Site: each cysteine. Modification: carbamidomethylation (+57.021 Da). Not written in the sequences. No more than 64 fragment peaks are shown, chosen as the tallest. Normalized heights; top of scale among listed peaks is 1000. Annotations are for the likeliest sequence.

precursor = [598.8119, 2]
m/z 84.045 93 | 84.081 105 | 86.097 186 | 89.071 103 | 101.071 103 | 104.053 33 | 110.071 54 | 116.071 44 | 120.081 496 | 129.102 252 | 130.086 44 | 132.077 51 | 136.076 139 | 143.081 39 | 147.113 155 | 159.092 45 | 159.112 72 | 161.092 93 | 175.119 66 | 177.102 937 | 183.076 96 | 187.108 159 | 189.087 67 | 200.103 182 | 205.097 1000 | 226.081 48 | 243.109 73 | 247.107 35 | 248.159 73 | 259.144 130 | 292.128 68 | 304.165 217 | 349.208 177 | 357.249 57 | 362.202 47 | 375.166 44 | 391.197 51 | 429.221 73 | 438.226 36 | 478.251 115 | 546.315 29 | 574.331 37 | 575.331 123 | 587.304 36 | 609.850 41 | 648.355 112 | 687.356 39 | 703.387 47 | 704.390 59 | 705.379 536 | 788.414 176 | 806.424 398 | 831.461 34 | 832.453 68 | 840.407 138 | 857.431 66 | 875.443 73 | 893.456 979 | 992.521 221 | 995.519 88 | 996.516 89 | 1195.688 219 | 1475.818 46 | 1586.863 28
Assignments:
y1 +K 147.113
y2 +T 248.159
y3 +T 349.208
y4 +E 478.251
y6 +GL 648.355
y7 +G 705.379
y8 +T 806.424
y9 +S 893.456
y10 +V 992.521
b2 +GF 205.097
b3 +V 304.165
b4 +S 391.197
y1-H2O 129.102
y1-NH3 130.086
y8-H2O 788.414
y9-H2O 875.443
y9-H2O++ 438.226
a2 177.102
internal VS-CO 159.112
internal ST-CO 161.092
internal VS 187.108
internal ST 189.087
imm. E-H2O 84.045
imm. K-NH3 84.081
imm. L/I 86.097
imm. F 120.081
Peptide matches: {"GFVSTGGLETTK": "high"}
Explained intensity: 72% | Backbone bonds with an ion: 9 of 11 | From protein: phosphoethanolamine N-methyltransferase (NEMVEDRAFT_v1g164983, A7S0M9) | Position in protein: 33-44 | Precursor neutral mass: 1195.609 Da | Order not shown by the fragments: G1-F2, G7-L8

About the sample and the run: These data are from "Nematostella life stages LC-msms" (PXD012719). The sample analysed here came from Nematostella vectensis. Proteolytic enzyme: trypsin. The mass spectrometer was Q Exactive. Fragments with a clear isotope pattern were recalculated as singly charged ions.